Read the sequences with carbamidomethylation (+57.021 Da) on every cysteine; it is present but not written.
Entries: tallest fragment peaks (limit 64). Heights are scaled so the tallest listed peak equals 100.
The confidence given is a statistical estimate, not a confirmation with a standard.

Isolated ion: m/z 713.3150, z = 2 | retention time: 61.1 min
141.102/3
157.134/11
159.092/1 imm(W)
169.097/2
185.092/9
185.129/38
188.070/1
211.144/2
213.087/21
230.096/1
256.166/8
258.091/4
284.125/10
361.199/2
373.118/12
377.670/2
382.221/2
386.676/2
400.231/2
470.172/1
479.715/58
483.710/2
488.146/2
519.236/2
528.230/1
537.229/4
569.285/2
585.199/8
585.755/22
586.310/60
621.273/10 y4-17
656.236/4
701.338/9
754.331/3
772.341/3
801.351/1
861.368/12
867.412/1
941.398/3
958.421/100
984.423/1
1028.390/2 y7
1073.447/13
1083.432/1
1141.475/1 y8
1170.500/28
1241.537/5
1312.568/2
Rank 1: VANLCDDRYNW
How sure: 60%
Lower-ranked matches: other (confidence 40%)

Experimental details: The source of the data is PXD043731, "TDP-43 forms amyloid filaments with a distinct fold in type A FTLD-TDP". This one is from Homo sapiens. Peptides were produced with chymotrypsin as the protease. Which instrument and fragmentation? Orbitrap Eclipse and HCD.